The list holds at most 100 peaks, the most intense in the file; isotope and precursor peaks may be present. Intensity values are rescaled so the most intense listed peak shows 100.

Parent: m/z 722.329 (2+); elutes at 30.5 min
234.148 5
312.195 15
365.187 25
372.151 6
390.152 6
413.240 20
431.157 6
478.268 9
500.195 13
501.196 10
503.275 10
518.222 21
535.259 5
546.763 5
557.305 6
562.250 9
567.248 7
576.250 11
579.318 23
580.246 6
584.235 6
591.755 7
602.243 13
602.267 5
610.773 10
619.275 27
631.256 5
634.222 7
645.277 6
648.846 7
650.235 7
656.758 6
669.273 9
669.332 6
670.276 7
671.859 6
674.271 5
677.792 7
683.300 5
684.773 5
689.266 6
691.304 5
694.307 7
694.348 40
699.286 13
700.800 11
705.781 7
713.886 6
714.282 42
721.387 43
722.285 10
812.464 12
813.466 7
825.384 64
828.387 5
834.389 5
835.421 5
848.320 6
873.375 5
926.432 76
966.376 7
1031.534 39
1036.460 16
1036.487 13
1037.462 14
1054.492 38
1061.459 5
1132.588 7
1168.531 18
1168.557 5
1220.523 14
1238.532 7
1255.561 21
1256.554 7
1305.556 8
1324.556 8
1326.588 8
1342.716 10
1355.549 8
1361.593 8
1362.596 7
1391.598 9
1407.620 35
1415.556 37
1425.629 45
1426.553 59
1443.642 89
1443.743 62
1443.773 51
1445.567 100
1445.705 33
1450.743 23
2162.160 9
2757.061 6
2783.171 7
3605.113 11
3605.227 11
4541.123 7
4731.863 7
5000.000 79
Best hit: TSSNQTMDTIMSK (prob. 99%)
PTMs: none; Matched intensity: 31%; Bond coverage: 10 of 12; Order not shown by the fragments: T1-S2, S12-K13
Peak annotations: 234.148 y2; 365.187 y3; 478.268 y4; 579.318 y5; 694.348 y6; 825.384 y7; 926.432 y8; 1054.492 y9; 1168.531 y10; 1255.561 y11; 518.222 b5; 619.275 b6; 966.376 b9; 1036.487 y9-H2O; 576.250 y10-NH3++; 1238.532 y11-NH3; 372.151 b4-H2O; 602.243 b6-NH3; 848.320 b8-NH3; 1061.459 b10-H2O; 1443.642 parent; 1256.554 y11 M+1

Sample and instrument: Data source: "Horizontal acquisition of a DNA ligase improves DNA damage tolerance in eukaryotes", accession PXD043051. Biological source: Adineta vaga. The sample: material: whole animal soluble protein extract. Protease: trypsin. Instrument for these spectra: timsTOF Pro.